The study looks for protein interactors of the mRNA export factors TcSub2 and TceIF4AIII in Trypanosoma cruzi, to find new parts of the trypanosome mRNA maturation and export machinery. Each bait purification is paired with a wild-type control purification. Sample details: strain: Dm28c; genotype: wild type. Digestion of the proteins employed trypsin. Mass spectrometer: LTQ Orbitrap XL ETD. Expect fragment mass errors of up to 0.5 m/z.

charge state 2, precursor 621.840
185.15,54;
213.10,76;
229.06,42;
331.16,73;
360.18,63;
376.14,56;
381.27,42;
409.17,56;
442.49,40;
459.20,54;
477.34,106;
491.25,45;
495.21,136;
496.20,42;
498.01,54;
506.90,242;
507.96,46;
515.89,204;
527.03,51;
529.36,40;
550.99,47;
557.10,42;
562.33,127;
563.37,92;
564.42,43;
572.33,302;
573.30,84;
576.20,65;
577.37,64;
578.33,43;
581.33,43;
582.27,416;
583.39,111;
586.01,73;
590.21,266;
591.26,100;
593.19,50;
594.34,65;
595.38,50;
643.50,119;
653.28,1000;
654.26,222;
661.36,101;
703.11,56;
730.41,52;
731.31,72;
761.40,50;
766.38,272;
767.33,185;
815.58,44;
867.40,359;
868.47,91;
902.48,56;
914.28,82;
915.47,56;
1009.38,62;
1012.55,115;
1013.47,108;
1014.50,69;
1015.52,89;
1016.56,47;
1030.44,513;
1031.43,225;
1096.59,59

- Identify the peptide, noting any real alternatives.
  VLYTLASNFSK (0.99)

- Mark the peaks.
  a2	185.15
b2	213.10
b3	376.14
y3	381.27
b4-H2O	459.20
b4	477.34
y4	495.21
y4 M+1	496.20
y9-H2O(2+)	506.90
y9(2+)	515.89
a5	562.33
y10(2+) or b5-H2O	572.33
y5	582.27
y5 M+1	583.39
b5	590.21
b5 M+1	591.26
y6	653.28
y6 M+1	654.26
b6	661.36
b7-H2O	730.41
y7	766.38
y8	867.40
y8 M+1	868.47
b9	1009.38
y9-H2O	1012.55
y9	1030.44
y9 M+1	1031.43
b10	1096.59

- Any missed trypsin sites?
  No.

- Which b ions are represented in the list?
  b2, b3, b4, b5, b6, b9 and b10.

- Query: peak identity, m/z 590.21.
  m/z 590.21 is due to b5, that is, the first 5 residues (VLYTL), charge 1+.